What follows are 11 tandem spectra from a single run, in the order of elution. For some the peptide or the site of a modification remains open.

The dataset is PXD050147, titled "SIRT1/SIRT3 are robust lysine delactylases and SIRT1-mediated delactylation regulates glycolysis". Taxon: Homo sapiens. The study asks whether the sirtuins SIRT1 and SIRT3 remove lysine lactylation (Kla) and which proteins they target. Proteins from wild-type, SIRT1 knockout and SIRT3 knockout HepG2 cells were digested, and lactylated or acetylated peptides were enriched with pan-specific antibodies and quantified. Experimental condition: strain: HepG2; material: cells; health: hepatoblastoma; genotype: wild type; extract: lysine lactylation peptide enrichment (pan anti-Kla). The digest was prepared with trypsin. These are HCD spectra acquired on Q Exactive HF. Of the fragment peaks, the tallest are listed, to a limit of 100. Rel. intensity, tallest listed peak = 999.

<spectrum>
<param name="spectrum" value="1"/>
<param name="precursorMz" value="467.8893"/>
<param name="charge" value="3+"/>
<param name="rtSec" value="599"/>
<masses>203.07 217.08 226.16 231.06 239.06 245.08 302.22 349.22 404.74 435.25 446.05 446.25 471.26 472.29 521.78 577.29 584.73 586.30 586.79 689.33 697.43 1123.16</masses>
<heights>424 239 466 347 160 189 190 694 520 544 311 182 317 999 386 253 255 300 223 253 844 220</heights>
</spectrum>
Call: DDETDEPKPK(+72.02)R
Probability correct: 85%
Matched peaks: 472.29 -> y3 | 697.43 -> y5 | 349.22 -> y5^2 | 471.26 -> y7^2 | 521.78 -> y8^2 | 586.30 -> y9^2 | 231.06 -> b2 | 404.74 -> y6-H2O^2 | 577.29 -> y9-H2O^2 | 203.07 -> a2 | 217.08 -> internal TD | 226.16 -> internal PK | 245.08 -> internal DE

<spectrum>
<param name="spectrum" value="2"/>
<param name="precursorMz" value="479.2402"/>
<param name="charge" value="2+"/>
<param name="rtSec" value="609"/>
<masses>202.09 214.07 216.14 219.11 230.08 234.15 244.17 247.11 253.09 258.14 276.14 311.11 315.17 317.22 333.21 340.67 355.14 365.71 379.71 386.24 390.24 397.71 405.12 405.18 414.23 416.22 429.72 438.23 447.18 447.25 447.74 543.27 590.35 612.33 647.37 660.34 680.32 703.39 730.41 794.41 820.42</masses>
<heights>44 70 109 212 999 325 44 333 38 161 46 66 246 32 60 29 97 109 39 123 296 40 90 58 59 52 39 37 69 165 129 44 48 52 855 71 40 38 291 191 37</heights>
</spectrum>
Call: YM(+15.99)GK(+72.02)GVSK
Probability correct: 90%
Matched peaks: 234.15 -> y2 | 333.21 -> y3 | 390.24 -> y4 | 590.35 -> y5 | 647.37 -> y6 | 794.41 -> y7 | 397.71 -> y7^2 | 311.11 -> b2 | 216.14 -> y2-H2O | 730.41 -> y7-CH4SO | 365.71 -> y7-CH4SO^2 | 247.11 -> b2-CH4SO | 660.34 -> b6-CH4SO | 315.17 -> internal GK(+72.02)G | 405.18 -> internal M(+15.99)GK(+72.02) | 414.23 -> internal GK(+72.02)GV

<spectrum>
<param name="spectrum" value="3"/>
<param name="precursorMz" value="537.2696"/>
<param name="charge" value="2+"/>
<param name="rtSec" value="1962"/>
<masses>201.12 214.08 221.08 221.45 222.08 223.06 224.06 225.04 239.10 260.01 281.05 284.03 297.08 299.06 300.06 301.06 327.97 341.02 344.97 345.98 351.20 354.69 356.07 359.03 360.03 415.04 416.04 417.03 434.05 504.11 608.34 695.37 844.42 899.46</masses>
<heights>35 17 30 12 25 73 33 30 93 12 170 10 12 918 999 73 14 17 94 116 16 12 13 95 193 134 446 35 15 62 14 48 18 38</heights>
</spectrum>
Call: SSGFSGK(+72.02)GFK
Probability correct: 35%
Matched peaks: 351.20 -> y3 | 608.34 -> y5 | 695.37 -> y6 | 899.46 -> y8 | 214.08 -> b3-H2O

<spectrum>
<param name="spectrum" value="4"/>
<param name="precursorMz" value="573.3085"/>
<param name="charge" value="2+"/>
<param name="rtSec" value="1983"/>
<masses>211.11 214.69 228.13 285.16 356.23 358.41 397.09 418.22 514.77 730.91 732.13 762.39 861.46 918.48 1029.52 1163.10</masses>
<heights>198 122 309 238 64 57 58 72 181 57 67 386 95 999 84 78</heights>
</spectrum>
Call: VQGVGSK(+72.02)GWR
Probability correct: 40%
Matched peaks: 418.22 -> y3 | 762.39 -> y6 | 861.46 -> y7 | 918.48 -> y8 | 228.13 -> b2 | 285.16 -> b3 | 1029.52 -> y9-NH3 | 514.77 -> y9-H2O^2 | 211.11 -> b2-NH3

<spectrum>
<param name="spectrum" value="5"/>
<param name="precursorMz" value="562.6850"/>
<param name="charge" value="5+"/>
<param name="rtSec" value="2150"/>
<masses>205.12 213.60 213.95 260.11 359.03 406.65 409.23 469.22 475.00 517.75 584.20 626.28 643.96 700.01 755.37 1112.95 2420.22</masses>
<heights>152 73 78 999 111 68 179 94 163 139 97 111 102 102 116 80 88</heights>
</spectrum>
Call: TPAK(+72.02)NLAPHHASPDPPAPPASASDPHR isolated at M+1
Probability correct: 40%
Matched peaks: 409.23 -> y3 | 205.12 -> y3^2 | 469.22 -> y9^2 | 517.75 -> y10^2 | 755.37 -> b14^2

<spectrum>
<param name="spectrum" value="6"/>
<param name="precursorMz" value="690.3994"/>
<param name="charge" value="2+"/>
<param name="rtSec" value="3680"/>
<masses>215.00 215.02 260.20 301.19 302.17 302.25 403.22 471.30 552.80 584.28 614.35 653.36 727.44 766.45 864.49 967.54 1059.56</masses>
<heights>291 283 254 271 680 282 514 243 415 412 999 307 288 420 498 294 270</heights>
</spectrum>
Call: TK(+72.02)TIHLPEQLK
Probability correct: 90%
Matched peaks: 260.20 -> y2 | 614.35 -> y5 | 727.44 -> y6 | 864.49 -> y7 | 302.17 -> b2 | 403.22 -> b3 | 653.36 -> b5 | 766.45 -> b6

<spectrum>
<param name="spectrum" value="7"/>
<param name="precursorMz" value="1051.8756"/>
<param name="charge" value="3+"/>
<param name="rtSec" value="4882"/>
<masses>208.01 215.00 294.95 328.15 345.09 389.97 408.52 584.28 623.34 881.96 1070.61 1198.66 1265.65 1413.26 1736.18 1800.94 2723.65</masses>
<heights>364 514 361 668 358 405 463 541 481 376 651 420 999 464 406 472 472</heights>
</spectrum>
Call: TPEPVVPTAPEPHPTTSTDQPVTPK(+72.02)LTSR isolated at M+1
Probability correct: 40%
Matched peaks: 1070.61 -> y9 | 1198.66 -> y10 | 1800.94 -> y16 | 1265.65 -> y23^2 | 1413.26 -> y26^2 | 328.15 -> b3 | 623.34 -> b6

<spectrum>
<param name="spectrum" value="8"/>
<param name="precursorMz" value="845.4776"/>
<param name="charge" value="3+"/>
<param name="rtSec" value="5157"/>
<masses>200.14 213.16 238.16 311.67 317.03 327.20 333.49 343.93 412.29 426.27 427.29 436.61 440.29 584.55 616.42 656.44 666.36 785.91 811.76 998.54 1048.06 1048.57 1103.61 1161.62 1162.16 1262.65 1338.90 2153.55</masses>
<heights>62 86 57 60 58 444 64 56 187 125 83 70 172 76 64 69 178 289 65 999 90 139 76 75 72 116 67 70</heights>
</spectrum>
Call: LVNIVPK(+72.02)KPPLLDRPGEGSYNR
Probability correct: 20%
Runners-up: LVNIVPKK(+72.02)PPLLDRPGEGSYNR - 20%
The doubt is over which residue is modified.
Matched peaks, assuming the first: 785.91 -> y14^2 | 998.54 -> y17^2 | 1048.06 -> y18^2 | 1161.62 -> y20^2 | 213.16 -> b2 | 327.20 -> b3 | 440.29 -> b4 | 412.29 -> a4 | 426.27 -> internal PK(+72.02)K

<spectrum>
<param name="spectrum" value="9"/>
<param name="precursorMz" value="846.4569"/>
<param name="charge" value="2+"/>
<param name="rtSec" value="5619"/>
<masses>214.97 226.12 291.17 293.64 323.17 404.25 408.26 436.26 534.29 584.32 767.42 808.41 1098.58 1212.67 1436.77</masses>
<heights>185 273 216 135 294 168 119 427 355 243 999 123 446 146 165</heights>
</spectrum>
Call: SAPPQLPSFYK(+72.02)IGSK
Probability correct: 30%
Matched peaks: 291.17 -> y3 | 404.25 -> y4 | 767.42 -> y6 | 1098.58 -> y9 | 1436.77 -> y12 | 226.12 -> internal PQ | 323.17 -> internal PPQ | 436.26 -> internal PPQL | 534.29 -> internal YK(+72.02)IG

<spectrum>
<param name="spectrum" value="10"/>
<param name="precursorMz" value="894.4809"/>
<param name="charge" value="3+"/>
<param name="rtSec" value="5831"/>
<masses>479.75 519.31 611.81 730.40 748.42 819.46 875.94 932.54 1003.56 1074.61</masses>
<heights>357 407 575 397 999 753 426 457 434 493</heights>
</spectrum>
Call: KVEHEISEGNVATAAAAALASAATK(+72.02)AK
Probability correct: 35%
Matched peaks: 519.31 -> y4 | 748.42 -> y7 | 819.46 -> y8 | 932.54 -> y9 | 1003.56 -> y10 | 1074.61 -> y11 | 730.40 -> y16^2 | 611.81 -> b11^2

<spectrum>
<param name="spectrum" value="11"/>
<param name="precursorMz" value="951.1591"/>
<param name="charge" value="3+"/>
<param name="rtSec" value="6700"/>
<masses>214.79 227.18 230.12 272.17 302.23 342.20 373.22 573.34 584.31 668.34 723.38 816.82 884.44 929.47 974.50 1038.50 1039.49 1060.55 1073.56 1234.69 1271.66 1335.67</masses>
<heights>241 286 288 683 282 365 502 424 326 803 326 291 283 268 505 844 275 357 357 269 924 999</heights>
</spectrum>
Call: LLDFGSLSNLQVTQPTVGM(+15.99)NFK(+72.02)TPR
Probability correct: 40%
Matched peaks: 272.17 -> y2 | 373.22 -> y3 | 573.34 -> y4 | 1038.50 -> y8 | 1335.67 -> y11 | 668.34 -> y11^2 | 227.18 -> b2 | 342.20 -> b3 | 1060.55 -> b10 | 974.50 -> y8-CH4SO | 1271.66 -> y11-CH4SO | 723.38 -> y12-H2O^2 | 929.47 -> b9-H2O